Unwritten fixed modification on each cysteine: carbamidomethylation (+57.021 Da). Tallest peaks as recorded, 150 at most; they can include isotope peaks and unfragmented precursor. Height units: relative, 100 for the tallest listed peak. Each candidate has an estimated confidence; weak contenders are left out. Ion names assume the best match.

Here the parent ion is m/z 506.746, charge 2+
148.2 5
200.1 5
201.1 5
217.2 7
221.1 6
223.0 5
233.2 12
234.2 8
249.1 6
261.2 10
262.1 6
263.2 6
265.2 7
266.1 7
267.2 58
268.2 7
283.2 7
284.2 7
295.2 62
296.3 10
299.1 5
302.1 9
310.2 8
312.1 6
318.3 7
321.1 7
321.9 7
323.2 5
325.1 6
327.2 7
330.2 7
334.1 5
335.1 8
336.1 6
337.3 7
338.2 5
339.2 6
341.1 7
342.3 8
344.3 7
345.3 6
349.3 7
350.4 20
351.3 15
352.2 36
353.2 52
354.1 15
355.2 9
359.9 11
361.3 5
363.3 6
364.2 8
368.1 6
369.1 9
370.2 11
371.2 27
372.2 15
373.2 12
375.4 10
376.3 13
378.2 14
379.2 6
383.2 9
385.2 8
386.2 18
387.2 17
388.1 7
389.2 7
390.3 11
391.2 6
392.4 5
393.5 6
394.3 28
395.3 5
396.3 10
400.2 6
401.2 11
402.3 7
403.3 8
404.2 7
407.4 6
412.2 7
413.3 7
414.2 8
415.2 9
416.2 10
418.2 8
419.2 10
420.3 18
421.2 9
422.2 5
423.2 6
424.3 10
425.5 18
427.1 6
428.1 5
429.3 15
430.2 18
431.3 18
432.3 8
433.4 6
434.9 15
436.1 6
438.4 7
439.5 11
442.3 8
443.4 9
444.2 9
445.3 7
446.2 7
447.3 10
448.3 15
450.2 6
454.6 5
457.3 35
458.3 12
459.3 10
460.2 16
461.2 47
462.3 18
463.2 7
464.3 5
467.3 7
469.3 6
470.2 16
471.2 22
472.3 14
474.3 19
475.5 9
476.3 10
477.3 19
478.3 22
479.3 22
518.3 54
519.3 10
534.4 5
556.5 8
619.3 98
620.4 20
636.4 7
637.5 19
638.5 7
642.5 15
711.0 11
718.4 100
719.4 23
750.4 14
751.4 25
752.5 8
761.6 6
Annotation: {"461.2": "y(4)", "518.3": "y(5) +G", "619.3": "y(6) +T", "718.4": "y(7) +V", "295.2": "b(2) +FF", "394.3": "b(3) +V", "444.2": "y(4)-NH3", "376.3": "b(3)-H2O", "477.3": "b(4)-H2O", "267.2": "a(2)", "395.3": "b(3) isotope", "462.3": "y(4) isotope", "519.3": "y(5) isotope", "620.4": "y(6) isotope", "719.4": "y(7) isotope"}
Candidates, best first: {"FFVTGGNDR": "95%"}
Molecular formula: C45H65N13O14; Theoretical neutral mass: 1011.4774 Da; Explained intensity: 29%; Bonds covered: 4 of 8; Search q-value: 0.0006; Protein: Cilia- and flagella-associated protein 52 (TCDM_07459, V5BIZ5); Position in protein: 565-573; Neutral mass: 1011.477 Da; Stretches of unproven order: G6-R9

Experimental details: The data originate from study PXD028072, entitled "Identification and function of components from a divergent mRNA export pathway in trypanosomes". The material is from Trypanosoma cruzi Dm28c. The study looks for protein interactors of the mRNA export factors TcSub2 and TceIF4AIII in Trypanosoma cruzi, to find new parts of the trypanosome mRNA maturation and export machinery. Each bait purification is paired with a wild-type control purification. Recorded for this sample: strain: Dm28c; genotype: wild type. Protein cleavage by trypsin. MS instrument: LTQ Orbitrap XL ETD. Fragments were measured at unit resolution, so match them within 0.5 m/z.